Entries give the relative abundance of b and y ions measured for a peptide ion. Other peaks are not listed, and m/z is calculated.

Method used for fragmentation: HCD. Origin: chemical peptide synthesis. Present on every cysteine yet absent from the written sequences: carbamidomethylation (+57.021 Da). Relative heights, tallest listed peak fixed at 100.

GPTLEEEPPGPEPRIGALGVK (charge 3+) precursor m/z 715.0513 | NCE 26
147.113 2 y1
155.081 5 b2
256.129 15 b3
303.203 1 y3
369.213 5 b4
455.795 4 y9++
498.256 6 b5
597.354 2 y12++
627.298 4 b6
645.880 8 y13++
694.406 100 y14++
756.341 8 b7
758.928 16 y15++
823.449 30 y16++
887.970 44 y17++
910.583 2 y9
944.512 16 y18++
995.036 10 y19++
1290.753 2 y13

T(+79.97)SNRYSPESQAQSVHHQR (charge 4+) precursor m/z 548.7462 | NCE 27
289.151 6 y4++
303.178 4 y2
382.202 3 y6++
393.199 8 y10+++
440.236 8 y3
446.231 8 y7++
468.564 75 y12+++
481.749 42 y8++
497.575 6 y13+++
545.779 24 y9++
577.295 14 y4
589.295 100 y10++
603.963 4 y15+++
641.977 11 y16+++
653.816 24 y11++
670.988 54 y17+++
702.342 83 y12++
745.858 6 y13++
763.396 6 y6
789.293 10 b6
827.390 4 y14++
891.454 4 y7
962.492 4 y8

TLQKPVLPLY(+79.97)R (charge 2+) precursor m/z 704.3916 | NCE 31
175.119 4 y1
215.139 10 b2
343.198 8 b3
469.249 2 y7++
471.293 2 b4
533.296 9 y8++
628.285 15 y4
653.868 2 y10++
667.414 1 b6
741.370 8 y5
780.498 2 b7
840.438 4 y6
937.491 100 y7
1065.586 7 y8

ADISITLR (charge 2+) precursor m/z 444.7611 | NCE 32
175.119 100 y1
187.071 8 b2
288.203 6 y2
300.155 2 b3
387.187 2 b4
389.251 14 y3
502.335 22 y4
589.367 75 y5
702.451 18 y6
817.478 5 y7

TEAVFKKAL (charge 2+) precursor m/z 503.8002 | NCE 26
132.102 8 y1
203.139 14 y2
231.098 94 b2
302.135 55 b3
303.702 1 y5++
331.234 14 y3
353.237 3 y6++
388.755 61 y7++
401.203 14 b4
402.734 2 b7++
438.253 28 b8++
453.276 21 y8++
459.329 15 y4
548.271 4 b5
606.397 58 y5
676.366 1 b6
705.466 31 y6
776.503 100 y7
804.461 12 b7
875.499 6 b8
905.545 3 y8

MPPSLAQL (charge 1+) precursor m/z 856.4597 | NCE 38
229.101 62 b2
260.160 11 y2
326.153 68 b3
413.185 32 b4
526.269 18 b5
597.307 15 b6
628.366 21 y6
725.419 100 y7

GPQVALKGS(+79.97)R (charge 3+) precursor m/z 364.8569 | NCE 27
155.081 100 b2
175.119 79 y1
264.121 12 y4++
283.140 37 b3
320.663 7 y5++
356.181 33 y6++
382.208 14 b4
399.139 12 y3
405.715 21 y7++
640.318 13 y5
711.355 29 y6

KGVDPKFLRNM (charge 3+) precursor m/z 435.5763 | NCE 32
150.058 1 y1
186.124 1 b2
285.192 7 b3
400.219 60 b4
404.729 13 y6++
420.202 6 y3
453.255 44 y7++
533.286 21 y4
588.813 3 y10++
625.367 1 b6
680.355 100 y5
808.450 31 y6
905.503 2 y7

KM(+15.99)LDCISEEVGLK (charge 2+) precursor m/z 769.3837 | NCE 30
147.113 66 y1
260.197 20 y2
276.138 24 b2
317.218 64 y3
389.222 6 b3
416.287 44 y4
504.249 23 b4
545.329 14 y5
639.789 5 b11++
674.372 14 y6
705.336 18 y12++
761.404 100 y7
777.363 12 b6
874.488 23 y8
1034.519 41 y9
1122.481 16 b9
1149.546 51 y10
1262.630 71 y11
1278.570 16 b11
1409.665 22 y12

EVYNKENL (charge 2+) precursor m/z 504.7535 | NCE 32
132.102 44 y1
229.118 51 b2
246.145 15 y2
390.698 12 y6++
503.282 56 y4
617.325 66 y5
763.362 46 b6
780.389 100 y6
877.405 10 b7